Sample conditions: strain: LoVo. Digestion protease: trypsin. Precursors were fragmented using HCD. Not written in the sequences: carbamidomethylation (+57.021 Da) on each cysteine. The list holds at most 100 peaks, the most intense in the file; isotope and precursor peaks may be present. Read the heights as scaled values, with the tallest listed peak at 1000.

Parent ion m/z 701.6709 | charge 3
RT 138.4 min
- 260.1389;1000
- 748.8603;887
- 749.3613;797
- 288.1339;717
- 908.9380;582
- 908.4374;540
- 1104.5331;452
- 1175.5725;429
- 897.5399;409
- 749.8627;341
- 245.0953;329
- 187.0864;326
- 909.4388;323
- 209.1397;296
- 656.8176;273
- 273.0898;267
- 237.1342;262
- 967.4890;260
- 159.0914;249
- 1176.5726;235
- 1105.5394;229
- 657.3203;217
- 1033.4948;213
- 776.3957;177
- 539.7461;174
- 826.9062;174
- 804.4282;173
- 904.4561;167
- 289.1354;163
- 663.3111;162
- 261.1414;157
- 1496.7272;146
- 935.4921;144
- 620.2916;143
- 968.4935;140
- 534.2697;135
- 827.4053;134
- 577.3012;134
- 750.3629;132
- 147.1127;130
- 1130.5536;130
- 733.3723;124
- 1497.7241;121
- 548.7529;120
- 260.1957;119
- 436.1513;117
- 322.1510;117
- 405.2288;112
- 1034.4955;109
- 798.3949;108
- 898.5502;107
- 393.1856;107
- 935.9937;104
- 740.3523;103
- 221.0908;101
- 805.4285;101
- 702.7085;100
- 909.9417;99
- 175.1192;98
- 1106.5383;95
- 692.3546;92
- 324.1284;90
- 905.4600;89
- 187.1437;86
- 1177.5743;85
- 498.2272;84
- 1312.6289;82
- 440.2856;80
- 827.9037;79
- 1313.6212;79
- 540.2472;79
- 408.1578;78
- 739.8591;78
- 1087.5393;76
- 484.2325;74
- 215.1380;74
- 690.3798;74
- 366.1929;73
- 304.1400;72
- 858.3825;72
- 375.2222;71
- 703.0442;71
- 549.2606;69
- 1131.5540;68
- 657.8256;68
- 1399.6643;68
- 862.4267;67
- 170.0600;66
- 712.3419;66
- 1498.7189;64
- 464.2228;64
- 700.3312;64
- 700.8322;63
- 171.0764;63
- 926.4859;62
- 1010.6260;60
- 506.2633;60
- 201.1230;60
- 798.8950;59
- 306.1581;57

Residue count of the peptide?
The peptide is 18 residues long.

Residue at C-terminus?
Arginine, written R.

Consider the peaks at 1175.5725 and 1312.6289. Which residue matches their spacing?
Gap: 137.0564 | Match: histidine (H) | Residue mass: 137.0589

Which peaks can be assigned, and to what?
mz,ion
175.12,y1 +R
306.16,y2 +M
405.23,y3 +V
534.27,y4 +E
663.31,y5 +E
776.40,y6 +L
904.46,y7 +Q
1033.49,y8 +E
1104.53,y9 +A
1175.57,y10 +A
1312.63,y11 +H
656.82,y11++
1399.66,y12 +S
1496.73,y13 +P
748.86,y13++
798.39,y14++ +V
826.91,y15++ +G
908.44,y16++ +Y
288.13,b2 +TW
739.86,y13-H2O++
740.35,y13-NH3++
712.34,b13-NH3++
260.14,a2
221.09,int YG
304.14,int PSH-H2O
322.15,int PSH
393.19,int PSHA
464.22,int PSHAA
159.09,imm. W
261.14,a2 isotope
289.14,b2 isotope
657.32,y11++ isotope
657.83,y11++ 2nd isotope
749.36,y13++ isotope
749.86,y13++ 2nd isotope
750.36,y13++ 3rd isotope
798.90,y14++ isotope
827.41,y15++ isotope
827.90,y15++ 2nd isotope
905.46,y7 isotope
908.94,y16++ isotope
909.44,y16++ 2nd isotope
909.94,y16++ 3rd isotope
1034.50,y8 isotope
1105.54,y9 isotope
1106.54,y9 2nd isotope
1176.57,y10 isotope
1177.57,y10 2nd isotope
1313.62,y11 isotope
1497.72,y13 isotope
1498.72,y13 2nd isotope

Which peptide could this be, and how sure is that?
TWYGVPSHAAEQLEEVMR (confidence 99%)

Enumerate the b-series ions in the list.
b2.

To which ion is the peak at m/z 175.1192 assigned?
The m/z 175.1192 peak is y1, meaning the last residue (R), charge 1+.

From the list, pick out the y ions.
y1, y2, y3, y4, y5, y6, y7, y8, y9, y10, y11, y12, y13, y14, y15 and y16.